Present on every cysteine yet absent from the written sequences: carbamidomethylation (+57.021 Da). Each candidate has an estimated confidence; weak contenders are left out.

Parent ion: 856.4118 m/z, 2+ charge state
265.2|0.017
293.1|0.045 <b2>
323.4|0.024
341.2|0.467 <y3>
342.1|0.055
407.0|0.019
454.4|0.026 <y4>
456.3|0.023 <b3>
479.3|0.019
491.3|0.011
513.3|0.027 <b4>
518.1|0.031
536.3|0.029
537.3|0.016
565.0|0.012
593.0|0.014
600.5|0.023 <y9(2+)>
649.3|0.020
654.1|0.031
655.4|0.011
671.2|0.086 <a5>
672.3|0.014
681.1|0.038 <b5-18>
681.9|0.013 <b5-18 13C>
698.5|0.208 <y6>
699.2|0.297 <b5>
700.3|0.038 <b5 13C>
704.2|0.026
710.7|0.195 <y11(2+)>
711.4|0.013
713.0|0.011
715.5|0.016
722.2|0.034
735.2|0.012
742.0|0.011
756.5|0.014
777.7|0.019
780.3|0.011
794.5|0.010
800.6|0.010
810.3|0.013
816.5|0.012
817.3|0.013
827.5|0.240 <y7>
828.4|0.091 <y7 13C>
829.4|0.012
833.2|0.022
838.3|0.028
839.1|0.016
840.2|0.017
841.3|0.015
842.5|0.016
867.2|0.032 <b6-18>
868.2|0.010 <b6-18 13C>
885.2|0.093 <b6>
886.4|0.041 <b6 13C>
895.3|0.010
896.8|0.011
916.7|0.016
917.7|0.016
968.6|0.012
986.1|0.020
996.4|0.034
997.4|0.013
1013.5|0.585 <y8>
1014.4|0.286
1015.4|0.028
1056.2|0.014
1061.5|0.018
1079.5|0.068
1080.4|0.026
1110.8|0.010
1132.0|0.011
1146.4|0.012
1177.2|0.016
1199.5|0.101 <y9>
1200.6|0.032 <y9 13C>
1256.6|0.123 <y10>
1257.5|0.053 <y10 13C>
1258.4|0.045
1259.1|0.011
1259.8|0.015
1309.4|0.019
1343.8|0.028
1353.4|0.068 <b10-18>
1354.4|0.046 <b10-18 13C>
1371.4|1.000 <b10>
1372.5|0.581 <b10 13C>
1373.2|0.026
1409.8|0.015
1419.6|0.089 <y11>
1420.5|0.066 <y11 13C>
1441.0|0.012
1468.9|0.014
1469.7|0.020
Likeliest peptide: YEYGWWEPFLPPK - 99%
Mods: none | Elemental formula: C88H110N16O20 | Intensity explained: 76% | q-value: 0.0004 | Protein match: Uncharacterized protein (OsJ_10711, A0A8J8XIN8) | Location: 188-200 | Precursor neutral mass: 1710.809 Da | Order taken from the database: Y1-E2, P8-F9, P11-K13

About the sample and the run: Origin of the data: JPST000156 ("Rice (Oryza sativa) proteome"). Origin (species): Oryza sativa. Recorded for this sample: material: undifferentiated cultured cells; extract: tryptic digest. Proteins were digested with trypsin. Instrument = LTQ Orbitrap. The fragment scans are low resolution (about ±0.5 m/z).